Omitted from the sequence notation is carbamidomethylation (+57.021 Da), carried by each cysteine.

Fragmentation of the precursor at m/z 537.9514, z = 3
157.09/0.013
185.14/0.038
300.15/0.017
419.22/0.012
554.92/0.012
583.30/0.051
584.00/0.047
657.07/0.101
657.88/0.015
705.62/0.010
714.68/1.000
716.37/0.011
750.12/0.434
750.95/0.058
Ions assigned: 714.68 = y12^2 | 750.12 = y13^2 | 657.07 = y11^2 | 583.30 = y10^2 | 185.14 = b2 | 300.15 = b3
Rank 1: IADFGLSNLYQKDK
Conf.: 0.90
Next best: -
PTMs: none
Elemental formula: C73H114N18O23
Calculated mass: 1610.8304 Da
Explained intensity: 90%
Neutral mass: 1610.832 Da
Stretches of unproven order: G5-K14

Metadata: Experimental condition: run type: standard; material: synthetic tryptic peptide pool. The spectra come from Orbitrap Fusion ETD, and fragmentation was by CID. Expect fragment mass errors of up to 0.5 m/z. These are synthetic peptides, not a digest.